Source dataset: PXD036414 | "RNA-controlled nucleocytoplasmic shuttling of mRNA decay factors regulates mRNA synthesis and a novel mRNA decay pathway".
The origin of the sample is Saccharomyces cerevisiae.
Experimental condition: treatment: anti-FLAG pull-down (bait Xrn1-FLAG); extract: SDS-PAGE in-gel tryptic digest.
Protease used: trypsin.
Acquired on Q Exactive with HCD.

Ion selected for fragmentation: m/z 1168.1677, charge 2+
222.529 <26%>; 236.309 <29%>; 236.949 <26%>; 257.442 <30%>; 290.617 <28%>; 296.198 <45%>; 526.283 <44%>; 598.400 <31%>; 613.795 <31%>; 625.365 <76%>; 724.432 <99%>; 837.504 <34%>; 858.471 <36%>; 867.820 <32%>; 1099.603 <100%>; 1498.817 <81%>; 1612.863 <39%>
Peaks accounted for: 1099.60 y11 | 724.43 b7 | 1498.82 y16 | 625.37 b6 | 296.20 int PVV | 526.28 b5 | 858.47 y8 | 837.50 b8
Top hit: [Acetyl]-SLSPVVVIGTGLAGLAAANELVNK, 0.90
Modifications: acetylation on the N-terminus | Chemical formula: C104H179N27O33 | Calculated monoisotopic mass: 2334.3159 Da | Explained intensity: 65% | Backbone bonds with an ion: 6 of 23 | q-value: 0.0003 | Protein's organism: Saccharomyces cerevisiae | Order taken from the database: S1-V5, G9-A13, G14-A16, A17-K24